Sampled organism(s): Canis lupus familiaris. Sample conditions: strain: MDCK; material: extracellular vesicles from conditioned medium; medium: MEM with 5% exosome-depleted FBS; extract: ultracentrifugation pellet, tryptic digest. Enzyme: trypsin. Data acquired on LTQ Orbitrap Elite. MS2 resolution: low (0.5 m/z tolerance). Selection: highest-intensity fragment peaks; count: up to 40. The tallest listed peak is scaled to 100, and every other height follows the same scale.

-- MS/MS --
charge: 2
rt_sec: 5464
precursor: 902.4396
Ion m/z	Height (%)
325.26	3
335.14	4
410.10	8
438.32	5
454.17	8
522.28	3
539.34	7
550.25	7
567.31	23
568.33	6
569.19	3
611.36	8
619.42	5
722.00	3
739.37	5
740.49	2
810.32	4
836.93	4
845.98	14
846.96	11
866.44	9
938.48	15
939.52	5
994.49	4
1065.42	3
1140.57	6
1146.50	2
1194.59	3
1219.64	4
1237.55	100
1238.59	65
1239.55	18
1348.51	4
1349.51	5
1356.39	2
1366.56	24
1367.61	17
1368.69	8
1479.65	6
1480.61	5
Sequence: LPNIEPSDQAQYLC(+57.02)R (0.99)
PTMs: carbamidomethylation on C14; Error: +1.4 ppm; Share of listed intensity explained: 84%; Bond coverage: 10 of 14; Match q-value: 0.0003; Order not shown by the fragments: P2-N3, S7-D8, Y12-L13, C14-R15
Ion assignments:
325.26  b3
335.14  y2
438.32  b4
539.34  a5
550.25  b5-NH3
567.31  b5
568.33  b5+i
611.36  y4
619.42  y10(2+)
739.37  y5
810.32  y6
836.93  y14-H2O(2+)
845.98  y14(2+)
866.44  b8
938.48  y7
939.52  y7+i
994.49  b9
1065.42  b10
1140.57  y9
1219.64  y10-H2O
1237.55  y10
1238.59  y10+i
1348.51  y11-H2O
1349.51  y11-NH3
1366.56  y11
1367.61  y11+i
1479.65  y12
1480.61  y12+i